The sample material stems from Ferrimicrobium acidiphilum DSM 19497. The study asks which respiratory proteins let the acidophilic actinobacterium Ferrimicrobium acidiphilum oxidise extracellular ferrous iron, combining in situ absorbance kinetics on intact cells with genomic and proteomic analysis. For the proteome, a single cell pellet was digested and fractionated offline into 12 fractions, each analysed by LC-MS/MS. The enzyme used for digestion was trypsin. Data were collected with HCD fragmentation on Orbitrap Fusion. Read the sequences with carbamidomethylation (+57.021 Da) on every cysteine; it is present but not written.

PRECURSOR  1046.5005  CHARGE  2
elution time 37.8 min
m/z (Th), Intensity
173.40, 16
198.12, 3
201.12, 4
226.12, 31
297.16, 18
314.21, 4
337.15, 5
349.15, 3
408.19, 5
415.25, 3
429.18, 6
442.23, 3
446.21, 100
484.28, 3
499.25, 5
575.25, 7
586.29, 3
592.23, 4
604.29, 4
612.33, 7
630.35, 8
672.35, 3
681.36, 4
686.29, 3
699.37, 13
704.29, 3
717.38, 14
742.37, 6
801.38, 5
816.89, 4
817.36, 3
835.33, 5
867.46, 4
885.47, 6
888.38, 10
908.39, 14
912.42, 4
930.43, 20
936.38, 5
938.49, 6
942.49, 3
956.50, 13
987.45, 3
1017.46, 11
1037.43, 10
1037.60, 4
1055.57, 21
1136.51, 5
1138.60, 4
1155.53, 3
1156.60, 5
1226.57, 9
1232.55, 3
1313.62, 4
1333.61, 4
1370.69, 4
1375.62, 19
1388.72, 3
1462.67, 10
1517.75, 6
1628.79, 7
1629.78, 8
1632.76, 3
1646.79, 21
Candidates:
* SLITSGASPAAVTTMEEPQAM, probability 99%
PTMs: none | Monoisotopic mass: 2090.9864 Da | Precursor mass error: +0.0 ppm | Bonds covered: 14 of 20 | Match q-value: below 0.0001 | Observed mass: 2090.986 Da | Cleavage: one end was not made by the enzyme | Residues the ladder does not order: S1-L2, S5-A7, P9-A10, Q19-M21
Peak labels: y4 = 446.21 | int. PQ = 226.12 | b17 = 1646.79 | b12 = 1055.57 | y13 = 1375.62 | int. PQA = 297.16 | b8 = 717.38 | b11 = 956.50 | b8-H2O = 699.37 | y14 = 1462.67 | y9 = 1037.43 | b7 = 630.35 | b17-H2O M+1 = 1629.78 | b7-H2O = 612.33 | y5 = 575.25 | b17-H2O = 1628.79 | y4-NH3 = 429.18 | b11-H2O = 938.49 | b10 = 885.47 | b16 = 1517.75 | b13 = 1156.60 | y8 = 936.38 | y7 = 835.33 | y10 = 1136.51 | b2 = 201.12 | b13-H2O = 1138.60 | b10-H2O = 867.46 | b3 = 314.21 | b15-H2O = 1370.69 | b15 = 1388.72 | y6-H2O = 686.29 | b4 = 415.25 | b5-H2O = 484.28 | y3 = 349.15 | y6 = 704.29 | int. PQ-CO = 198.12